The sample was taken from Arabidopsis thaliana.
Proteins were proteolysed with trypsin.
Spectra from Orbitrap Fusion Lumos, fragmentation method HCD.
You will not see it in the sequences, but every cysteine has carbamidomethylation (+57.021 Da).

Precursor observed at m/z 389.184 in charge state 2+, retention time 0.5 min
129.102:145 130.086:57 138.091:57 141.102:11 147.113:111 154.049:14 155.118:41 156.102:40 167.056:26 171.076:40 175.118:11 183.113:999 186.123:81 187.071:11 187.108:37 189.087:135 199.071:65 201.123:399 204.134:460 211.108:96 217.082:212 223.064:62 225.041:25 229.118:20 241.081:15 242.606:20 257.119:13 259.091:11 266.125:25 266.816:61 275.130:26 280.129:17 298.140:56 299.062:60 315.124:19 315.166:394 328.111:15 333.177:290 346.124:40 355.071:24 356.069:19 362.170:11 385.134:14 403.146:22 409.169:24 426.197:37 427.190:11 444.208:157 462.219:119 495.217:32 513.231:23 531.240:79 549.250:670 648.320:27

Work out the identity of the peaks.
m/z 147.11: y1 +K
m/z 204.13: y2 +G
m/z 333.18: y3 +E
m/z 462.22: y4 +E
m/z 549.25: y5 +S
m/z 275.13: y5^2
m/z 648.32: y6 +V
m/z 229.12: b2 +EV
m/z 129.10: y1-18
m/z 130.09: y1-17
m/z 186.12: y2-18
m/z 187.11: y2-17
m/z 315.17: y3-18
m/z 444.21: y4-18
m/z 531.24: y5-18
m/z 266.13: y5-18^2
m/z 211.11: b2-18
m/z 298.14: b3-18
m/z 201.12: a2
m/z 187.07: int. EG
m/z 189.09: int. SE-28
m/z 199.07: int. SE-18
m/z 217.08: int. SE
m/z 241.08: int. EE-18
m/z 259.09: int. EE
m/z 328.11: int. SEE-18
m/z 346.12: int. SEE
m/z 403.15: int. SEEG

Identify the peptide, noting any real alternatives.
EVSEEGK
Estimated probability: 0.99
Also possible: none found

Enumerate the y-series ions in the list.
y1, y2, y3, y4, y5 and y6.